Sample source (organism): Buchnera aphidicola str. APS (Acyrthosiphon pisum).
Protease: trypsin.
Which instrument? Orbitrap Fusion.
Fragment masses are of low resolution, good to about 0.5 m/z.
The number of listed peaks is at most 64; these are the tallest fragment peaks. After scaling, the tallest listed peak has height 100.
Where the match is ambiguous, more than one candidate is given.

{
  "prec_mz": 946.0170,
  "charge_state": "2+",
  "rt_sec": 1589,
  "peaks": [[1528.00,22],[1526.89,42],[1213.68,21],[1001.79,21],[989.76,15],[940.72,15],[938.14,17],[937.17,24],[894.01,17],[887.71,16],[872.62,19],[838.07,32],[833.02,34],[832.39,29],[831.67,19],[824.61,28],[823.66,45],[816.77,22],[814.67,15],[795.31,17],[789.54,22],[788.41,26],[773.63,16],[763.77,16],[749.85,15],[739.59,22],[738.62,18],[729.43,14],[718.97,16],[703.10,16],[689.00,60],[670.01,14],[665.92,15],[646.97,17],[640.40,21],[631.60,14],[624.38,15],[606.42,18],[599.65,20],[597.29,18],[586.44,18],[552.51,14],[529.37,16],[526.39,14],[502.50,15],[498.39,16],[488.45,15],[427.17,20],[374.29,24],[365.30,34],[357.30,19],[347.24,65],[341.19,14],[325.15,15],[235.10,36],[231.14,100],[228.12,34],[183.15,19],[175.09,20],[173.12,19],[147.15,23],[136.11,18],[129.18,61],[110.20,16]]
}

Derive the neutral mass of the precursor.
1890.019 Da = 2 × (m/z − 1.00728).

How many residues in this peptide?
It contains 17 residues.

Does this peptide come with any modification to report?
No, none to report.

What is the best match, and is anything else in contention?
VKHPSEIVNVGDEINIK (confidence 0.99)

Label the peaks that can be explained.
110.20 imm. H
129.18 y1-H2O
147.15 y1
228.12 b2
347.24 b3-H2O
357.30 y3-NH3
365.30 b3
374.29 y3
552.51 b10^2
703.10 b13^2
788.41 y7
823.66 y15-H2O^2
832.39 y15^2
872.62 b8-H2O
887.71 y16-H2O^2 or y8
937.17 precursor-H2O^2
1213.68 y11
1526.89 y14
1528.00 y14 M+1

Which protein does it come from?
Small ribosomal subunit protein bS1 (rpsA, P57395), residues 228 to 244.